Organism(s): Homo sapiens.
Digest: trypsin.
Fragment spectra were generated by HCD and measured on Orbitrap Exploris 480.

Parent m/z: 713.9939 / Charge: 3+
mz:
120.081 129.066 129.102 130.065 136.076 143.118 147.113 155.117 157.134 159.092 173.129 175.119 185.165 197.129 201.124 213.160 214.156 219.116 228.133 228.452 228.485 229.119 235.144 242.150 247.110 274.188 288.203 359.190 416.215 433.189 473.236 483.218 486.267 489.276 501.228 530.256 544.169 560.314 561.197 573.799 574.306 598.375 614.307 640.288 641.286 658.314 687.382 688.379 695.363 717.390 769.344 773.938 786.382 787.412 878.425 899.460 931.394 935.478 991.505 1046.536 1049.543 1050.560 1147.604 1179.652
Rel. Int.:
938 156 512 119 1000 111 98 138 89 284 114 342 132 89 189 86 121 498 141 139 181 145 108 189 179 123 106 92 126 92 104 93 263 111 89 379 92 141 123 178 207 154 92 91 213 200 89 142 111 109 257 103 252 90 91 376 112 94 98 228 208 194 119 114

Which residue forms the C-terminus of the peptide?
It is lysine (K).

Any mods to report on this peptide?
No, none.

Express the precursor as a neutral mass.
2138.960 Da, i.e. (m/z − 1.00728) × 3.

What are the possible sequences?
{"IDCDNLEQYFIQQGGGPDK": "confident, 99%"}

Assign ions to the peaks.
| m/z | ion |
|---|---|
| 136.076 | Imm-Y |
| 120.081 | Imm-F |
| 129.102 | y1-H2O |
| 530.256 | y6 |
| 899.460 | y9 |
| 769.344 | y8-NH3 |
| 786.382 | y8 |
| 1046.536 | y10 |
| 641.286 | y7-NH3 |
| 658.314 | y7 |
| 242.150 | IQ internal |
| 201.124 | a2 |
| 229.119 | b2 |
| 228.133 | NL internal |
| 416.215 | y4 |
| 561.197 | b5 |
| 214.156 | IQ-CO internal |
| 931.394 | b8 |
| 473.236 | y5 |
| 147.113 | y1 |
| 359.190 | y3 |
| 544.169 | b5-NH3 |

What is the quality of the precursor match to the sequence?
By calculation the m/z is 713.9932, which means an error of +0.9 ppm.

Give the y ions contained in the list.
y1, y3, y4, y5, y6, y7, y8, y9 and y10.